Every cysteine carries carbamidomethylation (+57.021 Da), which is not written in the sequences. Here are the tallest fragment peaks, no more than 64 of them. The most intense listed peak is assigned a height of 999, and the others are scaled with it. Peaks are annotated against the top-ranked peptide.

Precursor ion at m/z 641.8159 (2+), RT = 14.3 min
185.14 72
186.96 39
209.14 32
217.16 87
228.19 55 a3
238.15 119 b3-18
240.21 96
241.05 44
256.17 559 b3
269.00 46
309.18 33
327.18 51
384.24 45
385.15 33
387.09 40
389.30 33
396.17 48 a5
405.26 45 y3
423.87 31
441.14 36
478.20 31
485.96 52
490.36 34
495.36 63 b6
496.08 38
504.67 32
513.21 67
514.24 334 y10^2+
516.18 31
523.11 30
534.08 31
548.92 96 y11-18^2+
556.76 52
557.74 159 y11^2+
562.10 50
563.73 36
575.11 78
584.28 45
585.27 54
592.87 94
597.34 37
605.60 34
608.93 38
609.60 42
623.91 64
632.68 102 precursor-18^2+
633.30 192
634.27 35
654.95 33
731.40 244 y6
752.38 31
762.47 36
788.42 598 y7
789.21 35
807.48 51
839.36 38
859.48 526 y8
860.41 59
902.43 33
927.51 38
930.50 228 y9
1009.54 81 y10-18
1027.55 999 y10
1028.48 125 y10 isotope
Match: PASPAAGPTQEEK (99%)
Mods: none
Chemical formula: C54H87N15O21
Backbone bonds with an ion: 7 of 12
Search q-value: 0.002
Neutral mass: 1281.617 Da
Stretches of unproven order: P1-A2, P8-Q10, E11-K13

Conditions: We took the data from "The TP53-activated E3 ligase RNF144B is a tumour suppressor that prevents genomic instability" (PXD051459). The sample analysed here came from Mus musculus. Digestion enzyme: trypsin. Fragmentation by HCD; spectra measured on Orbitrap Eclipse. Fragment tolerance: 0.5 m/z.